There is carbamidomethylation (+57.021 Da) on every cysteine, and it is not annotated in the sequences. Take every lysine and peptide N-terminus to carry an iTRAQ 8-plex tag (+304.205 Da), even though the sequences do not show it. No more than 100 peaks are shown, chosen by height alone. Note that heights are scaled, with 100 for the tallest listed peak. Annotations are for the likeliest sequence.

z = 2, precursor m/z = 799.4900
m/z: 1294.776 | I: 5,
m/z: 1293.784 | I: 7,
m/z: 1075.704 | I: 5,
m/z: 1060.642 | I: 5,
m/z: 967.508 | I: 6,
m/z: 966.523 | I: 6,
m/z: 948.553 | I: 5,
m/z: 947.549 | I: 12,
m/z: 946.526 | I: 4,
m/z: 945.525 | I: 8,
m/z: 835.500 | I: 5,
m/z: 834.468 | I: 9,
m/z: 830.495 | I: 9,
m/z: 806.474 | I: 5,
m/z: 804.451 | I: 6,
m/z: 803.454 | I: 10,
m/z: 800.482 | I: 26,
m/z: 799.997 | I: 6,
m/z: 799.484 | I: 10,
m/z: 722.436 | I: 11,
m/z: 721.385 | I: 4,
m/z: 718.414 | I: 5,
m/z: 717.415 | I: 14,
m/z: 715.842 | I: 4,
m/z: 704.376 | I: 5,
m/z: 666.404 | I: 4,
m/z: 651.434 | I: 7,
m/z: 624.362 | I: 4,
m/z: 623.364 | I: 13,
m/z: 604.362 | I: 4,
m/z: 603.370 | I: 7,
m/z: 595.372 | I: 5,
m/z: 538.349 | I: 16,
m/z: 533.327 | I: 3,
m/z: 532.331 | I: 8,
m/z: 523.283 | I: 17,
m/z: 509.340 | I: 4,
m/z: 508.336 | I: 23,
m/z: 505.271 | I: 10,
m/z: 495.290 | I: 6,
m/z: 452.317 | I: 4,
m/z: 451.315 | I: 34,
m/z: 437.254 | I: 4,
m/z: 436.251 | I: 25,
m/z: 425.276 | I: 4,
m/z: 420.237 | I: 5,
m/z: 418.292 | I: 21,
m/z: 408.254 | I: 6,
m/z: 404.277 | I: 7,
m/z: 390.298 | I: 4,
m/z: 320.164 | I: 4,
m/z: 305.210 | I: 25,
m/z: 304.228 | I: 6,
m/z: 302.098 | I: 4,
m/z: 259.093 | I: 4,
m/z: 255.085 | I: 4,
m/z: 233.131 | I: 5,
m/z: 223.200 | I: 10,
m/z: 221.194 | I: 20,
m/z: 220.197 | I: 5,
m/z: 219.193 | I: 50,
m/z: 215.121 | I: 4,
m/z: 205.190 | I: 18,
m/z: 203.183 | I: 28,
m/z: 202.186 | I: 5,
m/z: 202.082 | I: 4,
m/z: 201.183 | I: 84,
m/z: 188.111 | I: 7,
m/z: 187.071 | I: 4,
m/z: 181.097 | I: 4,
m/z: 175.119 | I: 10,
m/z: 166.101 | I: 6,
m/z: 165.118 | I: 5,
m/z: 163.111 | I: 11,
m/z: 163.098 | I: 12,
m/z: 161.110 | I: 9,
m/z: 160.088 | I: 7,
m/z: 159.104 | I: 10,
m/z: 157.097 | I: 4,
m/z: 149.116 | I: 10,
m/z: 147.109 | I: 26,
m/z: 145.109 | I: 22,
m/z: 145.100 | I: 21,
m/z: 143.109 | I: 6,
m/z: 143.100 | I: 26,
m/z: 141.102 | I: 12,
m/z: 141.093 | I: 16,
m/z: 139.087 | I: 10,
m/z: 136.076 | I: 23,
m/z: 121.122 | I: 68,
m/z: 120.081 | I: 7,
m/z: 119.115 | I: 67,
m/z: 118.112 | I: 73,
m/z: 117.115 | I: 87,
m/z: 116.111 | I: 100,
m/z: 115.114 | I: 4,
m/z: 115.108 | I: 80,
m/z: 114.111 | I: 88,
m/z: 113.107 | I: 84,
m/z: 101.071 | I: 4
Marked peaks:
ion	m/z
y1 +K	451.315
y2 +S	538.349
y3 +I	651.434
y7	1075.704
b1 +M	436.251
b2 +S	523.283
b4 +PT	721.385
b5 +L	834.468
b6 +L	947.549
b7 +I	1060.642
b2-H2O	505.271
a1	408.254
a2	495.290
a5	806.474
intact tag	305.210
reporter	113.107
reporter	114.111
reporter	115.108
reporter	115.114
reporter	116.111
reporter	117.115
reporter	118.112
reporter	119.115
reporter	121.122
b1+i	437.254
y1+i	452.317
b6+i	948.553
Peptide: MSPTLLISK
How sure: secure, 99%
PTMs: only the fixed ones; Monoisotopic mass: 1596.9734 Da; Precursor error: -5.0 ppm; Intensity explained: 52%; Cleavages seen: 7 of 8; From protein: Putative modulator of DNA gyrase (MAE_33710, B0JMA8); Protein positions: 1-9; Species: Microcystis aeruginosa

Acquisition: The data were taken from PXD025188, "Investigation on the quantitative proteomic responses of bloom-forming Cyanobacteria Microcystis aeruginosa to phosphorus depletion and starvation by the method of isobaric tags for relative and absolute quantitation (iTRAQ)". The sample was obtained from Microcystis aeruginosa. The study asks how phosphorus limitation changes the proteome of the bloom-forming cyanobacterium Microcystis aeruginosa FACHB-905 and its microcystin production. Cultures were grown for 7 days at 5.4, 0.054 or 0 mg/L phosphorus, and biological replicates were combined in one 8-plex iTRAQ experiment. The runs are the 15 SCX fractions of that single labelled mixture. Experimental condition: strain: FACHB-905; material: cells; medium: BG-11 with varied phosphorus; time: 7 days; mixed conditions: phosphorus 5.4 mg/L (2 replicates), 0.054 mg/L (3 replicates), 0 mg/L (3 replicates); fraction: SCX fraction 5. The proteins were cleaved with trypsin. Tandem mass spectra were obtained on Q Exactive HF by means of HCD fragmentation.